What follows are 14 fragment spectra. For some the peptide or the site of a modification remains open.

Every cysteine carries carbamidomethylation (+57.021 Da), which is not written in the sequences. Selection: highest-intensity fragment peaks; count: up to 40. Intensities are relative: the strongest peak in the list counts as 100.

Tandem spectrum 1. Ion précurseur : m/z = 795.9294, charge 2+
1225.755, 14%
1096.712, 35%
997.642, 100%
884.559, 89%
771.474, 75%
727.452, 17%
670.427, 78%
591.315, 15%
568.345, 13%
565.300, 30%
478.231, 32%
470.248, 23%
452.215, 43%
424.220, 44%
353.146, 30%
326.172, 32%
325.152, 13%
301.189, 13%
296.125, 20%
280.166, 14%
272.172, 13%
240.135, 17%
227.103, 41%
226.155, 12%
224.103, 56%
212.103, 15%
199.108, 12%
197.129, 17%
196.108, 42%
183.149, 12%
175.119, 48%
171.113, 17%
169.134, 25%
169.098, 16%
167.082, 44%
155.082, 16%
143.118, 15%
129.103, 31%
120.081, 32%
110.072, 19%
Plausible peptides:
* TS[Phospho]PEVLLTPLTIAR [good, 85%]
* T[Phospho]SPEVLLTPLTIAR [speculative, 15%]
The peaks do not settle the modification site.
Share of listed intensity explained: 38%; Precursor neutral mass: 1589.844 Da
Annotation (best match): {"y1": 175.119, "int PEV": 326.172, "y6": 670.427, "y7": 771.474, "y8": 884.559, "y9": 997.642, "y10": 1096.712, "y11": 1225.755}

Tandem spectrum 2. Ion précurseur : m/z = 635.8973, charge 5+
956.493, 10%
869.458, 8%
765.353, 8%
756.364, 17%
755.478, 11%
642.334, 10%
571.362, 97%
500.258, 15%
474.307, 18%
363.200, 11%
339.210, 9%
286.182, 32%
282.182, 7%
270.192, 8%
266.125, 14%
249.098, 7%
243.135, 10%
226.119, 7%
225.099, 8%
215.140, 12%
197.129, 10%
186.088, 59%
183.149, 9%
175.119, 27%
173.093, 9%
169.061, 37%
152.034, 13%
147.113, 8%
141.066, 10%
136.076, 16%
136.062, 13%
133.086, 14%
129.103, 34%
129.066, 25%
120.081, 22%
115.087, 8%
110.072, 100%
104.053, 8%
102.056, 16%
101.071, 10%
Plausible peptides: no peptide assigned
Precursor neutral mass: 3174.450 Da

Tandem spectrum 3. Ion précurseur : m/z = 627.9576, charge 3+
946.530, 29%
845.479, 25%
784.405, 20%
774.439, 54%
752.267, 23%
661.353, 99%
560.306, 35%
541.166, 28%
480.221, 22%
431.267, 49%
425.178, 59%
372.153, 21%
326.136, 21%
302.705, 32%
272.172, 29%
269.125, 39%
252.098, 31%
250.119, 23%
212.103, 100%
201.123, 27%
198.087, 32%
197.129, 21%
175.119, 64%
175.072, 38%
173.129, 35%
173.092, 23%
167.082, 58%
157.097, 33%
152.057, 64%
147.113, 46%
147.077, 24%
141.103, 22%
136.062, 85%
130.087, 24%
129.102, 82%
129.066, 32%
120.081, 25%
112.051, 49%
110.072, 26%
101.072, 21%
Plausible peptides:
* SSS[Phospho]QAPNPSTALTEGNLK [fair, 70%]
* SS[Phospho]SQAPNPSTALTEGNLK [speculative, 10%]
* S[Phospho]SSQAPNPSTALTEGNLK [speculative, 10%]
* SSSQAPNPS[Phospho]TALTEGNLK [speculative, 5%]
The peaks do not settle the modification site.
Precursor neutral mass: 1880.851 Da
Annotation (best match): {"immonium Q": 101.072, "y1-H2O": 129.102, "y1-NH3": 130.087, "a2": 147.077, "y1": 147.113, "b2": 175.072, "b4-H3PO4": 372.153, "y4": 431.267, "b5": 541.166, "y5": 560.306, "y6": 661.353, "b7": 752.267, "y7": 774.439, "y8": 845.479, "y9": 946.530}

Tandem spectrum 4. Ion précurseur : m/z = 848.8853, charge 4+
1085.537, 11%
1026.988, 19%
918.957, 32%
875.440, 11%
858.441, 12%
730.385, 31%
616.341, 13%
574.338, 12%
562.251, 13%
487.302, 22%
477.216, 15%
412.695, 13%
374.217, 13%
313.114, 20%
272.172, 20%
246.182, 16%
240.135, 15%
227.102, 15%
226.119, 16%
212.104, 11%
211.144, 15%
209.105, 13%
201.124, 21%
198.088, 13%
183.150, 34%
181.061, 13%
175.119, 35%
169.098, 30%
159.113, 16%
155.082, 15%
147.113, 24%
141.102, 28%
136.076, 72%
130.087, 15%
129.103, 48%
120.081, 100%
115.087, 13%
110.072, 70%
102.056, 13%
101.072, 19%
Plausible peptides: no reliable match
Precursor neutral mass: 3391.512 Da

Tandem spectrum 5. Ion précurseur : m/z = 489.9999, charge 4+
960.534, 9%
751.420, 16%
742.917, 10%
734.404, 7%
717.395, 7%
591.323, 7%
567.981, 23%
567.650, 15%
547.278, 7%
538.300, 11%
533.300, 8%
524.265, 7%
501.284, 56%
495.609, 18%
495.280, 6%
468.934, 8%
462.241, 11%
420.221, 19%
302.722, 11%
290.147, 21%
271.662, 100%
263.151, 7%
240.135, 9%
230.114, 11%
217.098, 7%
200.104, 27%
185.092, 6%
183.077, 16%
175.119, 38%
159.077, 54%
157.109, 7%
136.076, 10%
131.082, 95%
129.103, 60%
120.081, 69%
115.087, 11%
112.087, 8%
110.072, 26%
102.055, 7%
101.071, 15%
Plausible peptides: no confident match
Precursor neutral mass: 1955.970 Da

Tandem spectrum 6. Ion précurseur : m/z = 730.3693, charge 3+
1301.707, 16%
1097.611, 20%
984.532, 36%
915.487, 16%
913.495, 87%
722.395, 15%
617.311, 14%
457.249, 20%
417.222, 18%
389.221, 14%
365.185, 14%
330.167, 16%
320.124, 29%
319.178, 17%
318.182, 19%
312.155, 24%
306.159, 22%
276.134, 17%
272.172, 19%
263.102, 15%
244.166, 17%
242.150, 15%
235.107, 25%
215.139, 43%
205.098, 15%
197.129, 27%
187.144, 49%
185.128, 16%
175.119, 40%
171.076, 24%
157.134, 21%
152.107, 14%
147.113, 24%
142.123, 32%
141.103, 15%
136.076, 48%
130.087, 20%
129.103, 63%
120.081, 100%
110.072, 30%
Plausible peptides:
* LTDFGLAAGFLAPAKIES[Phospho]MR as its M+1 isotope [firm, 99%]
Share of listed intensity explained: 66%; Precursor neutral mass: 2188.086 Da (M+1 peak)
Annotation: {"immonium F": 120.081, "int LA-CO": 157.134, "y1": 175.119, "int LA": 185.128, "a2": 187.144, "b2-H2O": 197.129, "int FG": 205.098, "b2": 215.139, "int DF-CO": 235.107, "int GLA": 242.150, "int DF": 263.102, "int AGF": 276.134, "y2": 306.159, "b3-H2O": 312.155, "int FGL": 318.182, "int DFG": 320.124, "b3": 330.167, "int FGLA": 389.221, "y8-H3PO4^2+": 457.249, "y5-H3PO4": 617.311, "y14-H3PO4^2+": 722.395, "y8-H3PO4": 913.495, "y9-H3PO4": 984.532, "y10-H3PO4": 1097.611, "y12-H3PO4": 1301.707}

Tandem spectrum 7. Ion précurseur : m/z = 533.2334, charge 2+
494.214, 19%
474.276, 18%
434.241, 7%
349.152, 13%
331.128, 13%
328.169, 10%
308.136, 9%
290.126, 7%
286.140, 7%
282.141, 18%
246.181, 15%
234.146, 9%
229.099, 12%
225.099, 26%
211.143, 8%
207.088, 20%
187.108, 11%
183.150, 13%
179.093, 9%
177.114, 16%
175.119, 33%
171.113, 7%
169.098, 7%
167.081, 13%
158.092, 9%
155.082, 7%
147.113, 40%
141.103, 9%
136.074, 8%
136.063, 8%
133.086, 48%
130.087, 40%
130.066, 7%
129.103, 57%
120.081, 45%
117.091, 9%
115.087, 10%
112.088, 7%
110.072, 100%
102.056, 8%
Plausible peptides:
* HST[Phospho]WPMVK [tentative, 55%]
* HS[Phospho]TWPMVK [tentative, 45%]
The peaks do not settle the modification site.
Precursor neutral mass: 1064.452 Da
Annotation (best match): {"immonium H": 110.072, "y1-H2O": 129.103, "y1-NH3": 130.087, "y1": 147.113, "b2-H2O": 207.088, "b2": 225.099, "y2": 246.181, "b3-H3PO4": 308.136, "int PMV": 328.169, "y4": 474.276, "b4-H3PO4": 494.214}

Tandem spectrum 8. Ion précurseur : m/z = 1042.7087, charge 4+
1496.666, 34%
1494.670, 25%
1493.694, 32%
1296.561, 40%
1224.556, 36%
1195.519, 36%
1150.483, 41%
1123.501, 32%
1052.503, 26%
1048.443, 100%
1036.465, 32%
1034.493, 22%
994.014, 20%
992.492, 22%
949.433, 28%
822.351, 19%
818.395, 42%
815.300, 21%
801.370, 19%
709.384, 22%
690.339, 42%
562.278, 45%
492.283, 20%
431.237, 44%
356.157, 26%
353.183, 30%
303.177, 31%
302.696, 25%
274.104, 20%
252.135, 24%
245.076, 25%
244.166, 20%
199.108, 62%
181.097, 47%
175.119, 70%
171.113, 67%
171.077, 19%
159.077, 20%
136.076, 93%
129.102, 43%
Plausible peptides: unidentified
Precursor neutral mass: 4166.806 Da

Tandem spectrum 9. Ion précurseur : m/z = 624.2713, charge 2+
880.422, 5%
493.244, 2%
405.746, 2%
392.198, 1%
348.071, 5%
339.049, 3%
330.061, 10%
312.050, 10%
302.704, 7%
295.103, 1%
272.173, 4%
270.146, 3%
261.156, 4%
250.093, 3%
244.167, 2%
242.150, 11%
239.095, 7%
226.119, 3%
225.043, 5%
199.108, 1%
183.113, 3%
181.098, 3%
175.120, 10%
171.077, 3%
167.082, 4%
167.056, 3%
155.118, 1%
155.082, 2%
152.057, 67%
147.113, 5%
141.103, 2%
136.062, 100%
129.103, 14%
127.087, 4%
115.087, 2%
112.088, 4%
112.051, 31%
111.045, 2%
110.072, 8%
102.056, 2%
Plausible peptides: no reliable match
Precursor neutral mass: 1246.528 Da

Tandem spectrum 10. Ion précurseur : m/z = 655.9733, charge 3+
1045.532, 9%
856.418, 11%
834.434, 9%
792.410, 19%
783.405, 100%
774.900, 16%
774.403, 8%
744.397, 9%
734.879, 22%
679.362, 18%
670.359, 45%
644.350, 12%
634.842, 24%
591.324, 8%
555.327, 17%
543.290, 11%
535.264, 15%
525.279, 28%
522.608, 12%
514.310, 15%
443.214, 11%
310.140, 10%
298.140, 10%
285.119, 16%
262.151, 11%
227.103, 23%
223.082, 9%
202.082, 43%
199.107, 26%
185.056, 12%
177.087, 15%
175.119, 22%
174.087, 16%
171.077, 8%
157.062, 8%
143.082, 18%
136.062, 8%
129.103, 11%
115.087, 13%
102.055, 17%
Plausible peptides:
* NSTPEASNVS[Phospho]SLRPPSSR [speculative, 35%]
* NSTPEASNVSS[Phospho]LRPPSSR [speculative, 35%]
* NSTPEASNVSSLRPPS[Phospho]SR [speculative, 15%]
* NSTPEAS[Phospho]NVSSLRPPSSR [speculative, 5%]
The peaks do not settle the modification site.
Precursor neutral mass: 1964.898 Da
Annotation (best match): {"immonium E": 102.055, "a2": 174.087, "y1": 175.119, "b2-NH3": 185.056, "int TP": 199.107, "b2": 202.082, "int PE": 227.103, "y2": 262.151, "b3-H2O": 285.119, "int PEA": 298.140, "y5-H2O": 525.279, "y5": 543.290, "y11-H3PO4^2+": 591.324, "y12-H3PO4^2+": 634.842, "y13-H3PO4^2+": 670.359, "y14-H3PO4^2+": 734.879, "y15-H3PO4^2+": 783.405}

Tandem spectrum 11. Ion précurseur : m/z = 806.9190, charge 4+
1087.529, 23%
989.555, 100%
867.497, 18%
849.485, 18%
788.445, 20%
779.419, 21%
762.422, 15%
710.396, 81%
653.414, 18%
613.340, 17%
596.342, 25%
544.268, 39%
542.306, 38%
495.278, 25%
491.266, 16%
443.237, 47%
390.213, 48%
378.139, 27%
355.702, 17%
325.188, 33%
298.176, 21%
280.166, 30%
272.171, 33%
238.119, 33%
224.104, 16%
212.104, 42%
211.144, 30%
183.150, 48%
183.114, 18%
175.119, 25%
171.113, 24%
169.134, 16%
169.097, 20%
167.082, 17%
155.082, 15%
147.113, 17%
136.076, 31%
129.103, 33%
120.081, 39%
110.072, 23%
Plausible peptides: not identified
Precursor neutral mass: 3223.647 Da

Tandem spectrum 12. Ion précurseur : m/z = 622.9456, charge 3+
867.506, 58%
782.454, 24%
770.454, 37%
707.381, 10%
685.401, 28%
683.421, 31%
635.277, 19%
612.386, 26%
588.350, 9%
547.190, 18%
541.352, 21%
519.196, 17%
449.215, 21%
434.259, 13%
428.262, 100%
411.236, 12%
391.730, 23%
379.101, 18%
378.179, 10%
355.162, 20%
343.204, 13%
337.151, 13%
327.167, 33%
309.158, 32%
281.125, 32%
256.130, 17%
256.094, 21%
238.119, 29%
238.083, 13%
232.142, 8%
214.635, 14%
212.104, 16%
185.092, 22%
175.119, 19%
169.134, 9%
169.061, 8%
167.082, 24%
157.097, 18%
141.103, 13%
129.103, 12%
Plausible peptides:
* EGS[Phospho]VPNS[Phospho]PAPSAALPVGR as its M+1 isotope [firm, 99%]
Share of listed intensity explained: 69%; Precursor neutral mass: 1865.815 Da (M+1 peak)
Annotation: {"int VG-CO": 129.103, "int VG": 157.097, "int PS-H2O": 167.082, "b2-H2O": 169.061, "y1": 175.119, "int PS": 185.092, "int PN": 212.104, "y4^2+": 214.635, "y2": 232.142, "int APS-H2O": 238.119, "b3-H3PO4": 256.094, "int APS": 256.130, "int APSA": 327.167, "int SAAL": 343.204, "b4-H3PO4": 355.162, "int PNS[Phospho]": 379.101, "y4-NH3": 411.236, "y4": 428.262, "y9^2+": 434.259, "y5": 541.352, "int PNS[Phospho]PA": 547.190, "y6": 612.386, "y7": 683.421, "y8": 770.454, "y9": 867.506}

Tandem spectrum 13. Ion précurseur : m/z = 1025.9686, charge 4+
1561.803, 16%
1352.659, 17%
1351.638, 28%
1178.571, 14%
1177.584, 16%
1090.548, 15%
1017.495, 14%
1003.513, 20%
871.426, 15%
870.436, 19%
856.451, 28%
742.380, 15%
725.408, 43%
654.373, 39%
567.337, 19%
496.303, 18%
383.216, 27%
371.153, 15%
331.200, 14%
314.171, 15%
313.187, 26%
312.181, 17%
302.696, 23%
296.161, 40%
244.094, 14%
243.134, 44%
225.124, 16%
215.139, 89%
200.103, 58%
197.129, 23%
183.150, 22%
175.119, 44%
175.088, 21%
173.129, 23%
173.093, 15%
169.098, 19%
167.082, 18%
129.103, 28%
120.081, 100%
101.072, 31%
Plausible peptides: no peptide assigned
Precursor neutral mass: 4099.845 Da

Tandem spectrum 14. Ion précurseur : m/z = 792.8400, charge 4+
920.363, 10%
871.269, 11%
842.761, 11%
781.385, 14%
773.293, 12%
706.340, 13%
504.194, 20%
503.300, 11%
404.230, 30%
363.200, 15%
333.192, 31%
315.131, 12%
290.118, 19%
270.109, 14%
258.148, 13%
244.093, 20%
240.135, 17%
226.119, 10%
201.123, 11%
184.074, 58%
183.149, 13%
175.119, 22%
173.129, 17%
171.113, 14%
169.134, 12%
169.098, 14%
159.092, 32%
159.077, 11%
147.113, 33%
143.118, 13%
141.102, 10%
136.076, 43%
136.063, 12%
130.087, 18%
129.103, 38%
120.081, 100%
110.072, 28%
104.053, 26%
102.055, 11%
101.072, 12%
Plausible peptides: no confident match
Precursor neutral mass: 3167.331 Da

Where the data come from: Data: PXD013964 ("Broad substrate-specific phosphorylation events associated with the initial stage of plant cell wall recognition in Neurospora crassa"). The sample was sourced from Neurospora crassa. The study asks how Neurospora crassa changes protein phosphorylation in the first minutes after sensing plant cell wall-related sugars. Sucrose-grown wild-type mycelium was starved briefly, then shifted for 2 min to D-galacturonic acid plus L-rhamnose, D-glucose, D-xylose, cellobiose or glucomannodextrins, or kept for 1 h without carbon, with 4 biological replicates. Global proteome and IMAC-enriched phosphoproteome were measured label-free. MS instrument: Q Exactive.